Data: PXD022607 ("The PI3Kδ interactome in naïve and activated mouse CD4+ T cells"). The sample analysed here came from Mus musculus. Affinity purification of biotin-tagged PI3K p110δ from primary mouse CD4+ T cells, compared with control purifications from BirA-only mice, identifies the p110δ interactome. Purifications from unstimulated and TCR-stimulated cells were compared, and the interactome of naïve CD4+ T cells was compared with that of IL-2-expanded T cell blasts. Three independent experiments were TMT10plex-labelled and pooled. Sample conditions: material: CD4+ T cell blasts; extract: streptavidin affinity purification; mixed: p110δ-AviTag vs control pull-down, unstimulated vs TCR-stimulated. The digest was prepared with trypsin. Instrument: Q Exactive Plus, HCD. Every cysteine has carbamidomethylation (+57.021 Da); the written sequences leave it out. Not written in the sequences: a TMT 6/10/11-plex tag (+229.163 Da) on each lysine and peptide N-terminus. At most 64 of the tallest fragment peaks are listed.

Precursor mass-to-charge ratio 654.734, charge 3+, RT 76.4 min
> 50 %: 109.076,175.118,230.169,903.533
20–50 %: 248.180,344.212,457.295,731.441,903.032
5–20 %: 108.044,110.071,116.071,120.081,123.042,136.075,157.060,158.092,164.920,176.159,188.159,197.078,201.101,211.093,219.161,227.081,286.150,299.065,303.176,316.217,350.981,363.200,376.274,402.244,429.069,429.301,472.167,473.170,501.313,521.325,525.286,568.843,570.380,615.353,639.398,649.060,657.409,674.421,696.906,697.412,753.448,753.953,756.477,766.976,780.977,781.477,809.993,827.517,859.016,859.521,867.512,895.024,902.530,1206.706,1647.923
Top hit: NLLSVAYKNVVGAR (high, 99%)
Calculated monoisotopic mass: 1961.1828 Da | Matched intensity: 54% | Bonds covered: 12 of 13 | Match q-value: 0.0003 | Residues whose order the peaks leave open: Y7-K8
Annotated peaks: {"136.075": "imm(Y)", "158.092": "y1-NH3", "175.118": "y1", "230.169": "cleaved tag", "286.150": "y3-NH3", "303.176": "y3", "316.217": "a1", "344.212": "b1", "402.244": "y4", "429.301": "a2", "457.295": "b2", "501.313": "y5", "521.325": "internal-YK", "570.380": "b3", "615.353": "y6", "639.398": "b4-H2O", "649.060": "p-NH3³⁺", "657.409": "b4", "674.421": "b8²⁺", "696.906": "y11²⁺", "697.412": "y11²⁺ iso1", "731.441": "b9²⁺", "753.448": "y12²⁺", "756.477": "b5", "780.977": "b10²⁺", "781.477": "b10²⁺ iso1", "809.993": "y13²⁺", "827.517": "b6", "859.016": "b12²⁺", "859.521": "b12²⁺ iso1", "1206.706": "y9"}